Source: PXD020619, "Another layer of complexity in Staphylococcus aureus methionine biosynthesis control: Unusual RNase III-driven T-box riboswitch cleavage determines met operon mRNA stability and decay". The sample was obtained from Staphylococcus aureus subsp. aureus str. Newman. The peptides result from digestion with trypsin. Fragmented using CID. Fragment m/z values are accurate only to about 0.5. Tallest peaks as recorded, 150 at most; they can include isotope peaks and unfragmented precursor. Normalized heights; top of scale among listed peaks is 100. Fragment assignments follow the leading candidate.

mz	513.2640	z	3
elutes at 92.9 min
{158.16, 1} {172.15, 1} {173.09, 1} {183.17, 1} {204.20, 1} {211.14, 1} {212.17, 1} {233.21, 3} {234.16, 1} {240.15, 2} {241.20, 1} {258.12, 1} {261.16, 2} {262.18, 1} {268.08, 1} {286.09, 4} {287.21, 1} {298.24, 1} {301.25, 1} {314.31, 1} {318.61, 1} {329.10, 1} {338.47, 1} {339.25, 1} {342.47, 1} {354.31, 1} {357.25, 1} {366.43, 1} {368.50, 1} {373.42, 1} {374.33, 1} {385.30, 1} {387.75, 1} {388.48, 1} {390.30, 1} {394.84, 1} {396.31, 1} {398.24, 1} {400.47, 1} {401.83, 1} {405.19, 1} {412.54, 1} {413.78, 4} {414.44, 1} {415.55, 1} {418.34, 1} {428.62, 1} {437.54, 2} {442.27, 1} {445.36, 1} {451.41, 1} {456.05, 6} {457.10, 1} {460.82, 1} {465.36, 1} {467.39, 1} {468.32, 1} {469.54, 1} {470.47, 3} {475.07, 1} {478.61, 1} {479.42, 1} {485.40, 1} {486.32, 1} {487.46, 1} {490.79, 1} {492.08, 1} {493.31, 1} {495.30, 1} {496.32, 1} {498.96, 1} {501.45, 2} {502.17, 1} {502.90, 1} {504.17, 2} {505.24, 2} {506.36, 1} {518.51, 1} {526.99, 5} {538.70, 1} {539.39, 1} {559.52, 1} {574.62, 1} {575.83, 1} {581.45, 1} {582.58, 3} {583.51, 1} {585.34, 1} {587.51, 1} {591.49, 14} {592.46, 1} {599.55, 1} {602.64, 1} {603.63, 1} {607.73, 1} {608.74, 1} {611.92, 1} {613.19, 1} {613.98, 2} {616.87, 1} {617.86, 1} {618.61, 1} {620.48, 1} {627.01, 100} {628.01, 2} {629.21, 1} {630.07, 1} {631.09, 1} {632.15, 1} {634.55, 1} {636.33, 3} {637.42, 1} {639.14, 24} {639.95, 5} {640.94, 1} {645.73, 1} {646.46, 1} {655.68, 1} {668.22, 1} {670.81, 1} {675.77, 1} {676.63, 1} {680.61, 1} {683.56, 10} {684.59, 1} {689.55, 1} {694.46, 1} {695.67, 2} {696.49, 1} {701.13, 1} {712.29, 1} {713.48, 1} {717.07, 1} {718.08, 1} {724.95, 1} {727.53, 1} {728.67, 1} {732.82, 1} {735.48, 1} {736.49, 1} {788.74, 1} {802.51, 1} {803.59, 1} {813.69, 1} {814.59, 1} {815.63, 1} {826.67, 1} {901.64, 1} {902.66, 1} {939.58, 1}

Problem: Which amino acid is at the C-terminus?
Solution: That is lysine (K).

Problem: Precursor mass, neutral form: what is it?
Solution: 1536.770 Da, obtained as 3 × (m/z − 1.00728).

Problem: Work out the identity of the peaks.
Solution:
b3 286.09
y7(2+) 413.78
y12(3+) 456.05
y8(2+) 470.47
y9(2+) 526.99
y10(2+) 591.49
y11(2+) 627.01
y12(2+) or b13-18(2+) 683.56

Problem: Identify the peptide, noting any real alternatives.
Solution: DGIAEILGHENYAK[Label:13C(6)15N(2)], probability 99%

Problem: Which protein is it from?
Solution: Uncharacterized protein (NWMN_1135, A0A0H3KCE0), residues 44 to 57.